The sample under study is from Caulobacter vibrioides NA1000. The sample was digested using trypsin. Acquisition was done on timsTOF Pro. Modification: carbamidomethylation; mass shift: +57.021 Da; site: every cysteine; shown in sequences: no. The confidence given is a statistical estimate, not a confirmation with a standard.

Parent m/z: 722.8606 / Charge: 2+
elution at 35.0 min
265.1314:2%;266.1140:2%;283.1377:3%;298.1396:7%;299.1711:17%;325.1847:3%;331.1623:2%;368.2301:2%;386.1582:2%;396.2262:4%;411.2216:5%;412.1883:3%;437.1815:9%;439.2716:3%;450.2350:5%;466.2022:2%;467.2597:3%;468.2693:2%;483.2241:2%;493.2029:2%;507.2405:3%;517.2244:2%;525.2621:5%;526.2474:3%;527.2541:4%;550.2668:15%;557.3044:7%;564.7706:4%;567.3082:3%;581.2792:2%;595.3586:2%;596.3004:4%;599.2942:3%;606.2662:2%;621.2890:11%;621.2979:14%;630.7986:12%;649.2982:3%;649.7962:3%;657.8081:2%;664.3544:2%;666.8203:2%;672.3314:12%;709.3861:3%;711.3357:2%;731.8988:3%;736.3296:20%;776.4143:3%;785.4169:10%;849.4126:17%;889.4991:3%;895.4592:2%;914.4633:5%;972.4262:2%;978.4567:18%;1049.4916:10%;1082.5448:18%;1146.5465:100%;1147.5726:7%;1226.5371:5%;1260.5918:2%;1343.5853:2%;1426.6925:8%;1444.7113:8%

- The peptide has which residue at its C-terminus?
  Arginine, written R.

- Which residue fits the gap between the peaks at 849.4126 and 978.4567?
  Observed 129.0441, residue mass 129.0426, matched to glutamate (E).

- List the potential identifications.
  LANPAELDALM[Oxidation]DR (0.99)

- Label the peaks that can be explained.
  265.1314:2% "none";266.1140:2% "none";283.1377:3% "int(ANP)";298.1396:7% "int(PAE)";299.1711:17% "b3+";325.1847:3% "none";331.1623:2% "none";368.2301:2% "a4+";386.1582:2% "none";396.2262:4% "b4+";411.2216:5% "int(PAEL)";412.1883:3% "none";437.1815:9% "y3+";439.2716:3% "none";450.2350:5% "b5-NH3+";466.2022:2% "none";467.2597:3% "b5+";468.2693:2% "none";483.2241:2% "none";493.2029:2% "none";507.2405:3% "none";517.2244:2% "none";525.2621:5% "none";526.2474:3% "int(PAELD)";527.2541:4% "none";550.2668:15% "y4+";557.3044:7% "y5-CH4SO+";564.7706:4% "y10-H2O++";567.3082:3% "none";581.2792:2% "none";595.3586:2% "none";596.3004:4% "b6+";599.2942:3% "none";606.2662:2% "none";621.2890:11% "none";621.2979:14% "y5+";630.7986:12% "y11++";649.2982:3% "none";649.7962:3% "none";657.8081:2% "y12-NH3++";664.3544:2% "none";666.8203:2% "none";672.3314:12% "y6-CH4SO+";709.3861:3% "b7+";711.3357:2% "none";731.8988:3% "none";736.3296:20% "y6+";776.4143:3% "none";785.4169:10% "y7-CH4SO+";849.4126:17% "y7+";889.4991:3% "none";895.4592:2% "b9+";914.4633:5% "y8-CH4SO+";972.4262:2% "none";978.4567:18% "y8+";1049.4916:10% "y9+";1082.5448:18% "y10-CH4SO+";1146.5465:100% "y10+";1147.5726:7% "none";1226.5371:5% "none";1260.5918:2% "y11+";1343.5853:2% "none";1426.6925:8% "none";1444.7113:8% "prec+"

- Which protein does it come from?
  Glycine cleavage system H protein (gcvH, B8H4V5), residues 99 to 111.

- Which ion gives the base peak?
  m/z 1146.5465 is due to y10+, that is, the last 10 residues (PAELDALMDR), charge 1+.

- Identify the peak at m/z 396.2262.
  That's b4+ at m/z 396.2262, in other words the first 4 residues (LANP), charge 1+.